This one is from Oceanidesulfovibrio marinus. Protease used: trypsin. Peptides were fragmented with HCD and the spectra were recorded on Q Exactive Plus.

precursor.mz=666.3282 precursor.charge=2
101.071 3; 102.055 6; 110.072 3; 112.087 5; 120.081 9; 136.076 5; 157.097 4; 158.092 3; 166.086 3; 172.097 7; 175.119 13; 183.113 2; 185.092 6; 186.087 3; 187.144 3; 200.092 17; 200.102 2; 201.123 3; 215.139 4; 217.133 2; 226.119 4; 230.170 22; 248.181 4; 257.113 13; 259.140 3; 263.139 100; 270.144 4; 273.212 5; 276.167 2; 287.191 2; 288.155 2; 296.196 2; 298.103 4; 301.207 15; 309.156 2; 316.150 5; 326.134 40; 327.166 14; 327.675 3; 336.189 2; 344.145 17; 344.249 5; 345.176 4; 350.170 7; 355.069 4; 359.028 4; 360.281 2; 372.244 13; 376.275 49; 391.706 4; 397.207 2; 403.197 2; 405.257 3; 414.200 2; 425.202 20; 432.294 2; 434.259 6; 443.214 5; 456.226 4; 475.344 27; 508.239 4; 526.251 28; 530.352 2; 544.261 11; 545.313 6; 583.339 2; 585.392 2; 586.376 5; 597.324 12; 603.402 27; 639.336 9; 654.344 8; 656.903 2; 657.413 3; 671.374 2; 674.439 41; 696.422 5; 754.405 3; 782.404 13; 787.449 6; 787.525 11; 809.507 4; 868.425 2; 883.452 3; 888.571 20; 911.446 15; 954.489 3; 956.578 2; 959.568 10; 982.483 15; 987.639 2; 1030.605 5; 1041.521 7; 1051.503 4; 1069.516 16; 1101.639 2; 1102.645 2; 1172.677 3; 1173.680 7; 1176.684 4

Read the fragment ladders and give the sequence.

Precursor at m/z 666.3282 and 2+, hence neutral mass 1330.642 Da.

y series, C-terminal residue first, counted from water plus a proton (19.018):
y1 166.086: +147.068 = F
y2 263.139: +97.053 = P
y3 350.170: +87.031 = S
Difference between MH+ and the last y ion: 981.48 = unidentified residues

b ladder as read from the N-terminus, with a proton (1.007) as the base:
b1 287.191: +286.184 = G with the terminal +229.16
b2 434.259: +147.068 = F
b3 597.324: +163.065 = Y
b4 654.344: +57.020 = G
b5 782.404: +128.060 = Q
b6 911.446: +129.042 = E
b7 982.483: +71.037 = A
b8 1069.516: +87.033 = S
Mass difference, last b ion to MH+ minus H2O: 244.12 = a gap, perhaps F + P, or L/I + M

So the match is (+229.16)-GFYGQEASPF, and its mass works out to 1330.640 Da.

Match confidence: 99%
Fragment assignments: y1 at 166.09; y2 at 263.14; y3 at 350.17; b1 at 287.19; b2 at 434.26; b3 at 597.32; b4 at 654.34; b5 at 782.40; b6 at 911.45; b7 at 982.48; b8 at 1069.52; y4-H2O at 403.20; b8-H2O at 1051.50; a5 at 754.41; a6 at 883.45; a7 at 954.49; a8 at 1041.52; Imm-Q at 101.07; Imm-E at 102.06; Imm-F at 120.08; Imm-Y at 136.08; intact tag at 230.17